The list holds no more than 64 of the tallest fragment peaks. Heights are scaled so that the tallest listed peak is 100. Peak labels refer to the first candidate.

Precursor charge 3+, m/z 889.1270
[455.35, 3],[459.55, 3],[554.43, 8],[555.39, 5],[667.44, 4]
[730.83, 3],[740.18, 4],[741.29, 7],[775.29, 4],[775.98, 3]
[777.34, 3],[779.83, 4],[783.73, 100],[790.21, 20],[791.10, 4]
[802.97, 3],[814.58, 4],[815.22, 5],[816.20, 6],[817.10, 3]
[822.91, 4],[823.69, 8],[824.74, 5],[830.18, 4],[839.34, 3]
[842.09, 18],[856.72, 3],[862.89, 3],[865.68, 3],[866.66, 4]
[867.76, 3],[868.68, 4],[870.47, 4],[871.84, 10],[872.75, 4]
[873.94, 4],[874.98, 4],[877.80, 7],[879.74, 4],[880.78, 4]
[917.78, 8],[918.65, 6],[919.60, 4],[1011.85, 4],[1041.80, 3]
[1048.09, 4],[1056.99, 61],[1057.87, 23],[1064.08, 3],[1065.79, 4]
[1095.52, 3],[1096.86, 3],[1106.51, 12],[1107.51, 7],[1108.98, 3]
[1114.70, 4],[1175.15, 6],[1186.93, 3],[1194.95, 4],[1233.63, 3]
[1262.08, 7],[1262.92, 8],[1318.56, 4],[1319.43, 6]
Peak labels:
ion	m/z
b4	455.35
b5	554.43
y5	667.44
y21 3+	783.73
y14 2+	815.22
y7	823.69
y7 13C	824.74
y19 2+	1056.99
y9	1065.79
y20 2+	1106.51
Assignment: AFVHVPSEIGAYEAEEIGVEHLLR
Match probability: 0.90
PTMs: none
Elemental formula: C121H185N31O37
Calculated mass: 2664.3548 Da
Bond coverage: 7 of 23
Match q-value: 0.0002
Source protein: MPN domain-containing protein (SELMODRAFT_174670, D8RVI1)
Residues: 163-186
Taxon: Selaginella moellendorffii
Measured neutral mass: 2664.359 Da

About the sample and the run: Organism: Selaginella moellendorffii. Sample details: run type: fraction series; material: green tissue; extract: native protein extract, size exclusion chromatography; fraction: SEC fraction 05. Digestion was done with trypsin. MS used: Orbitrap Fusion Lumos. MS2 resolution: low (0.5 m/z tolerance).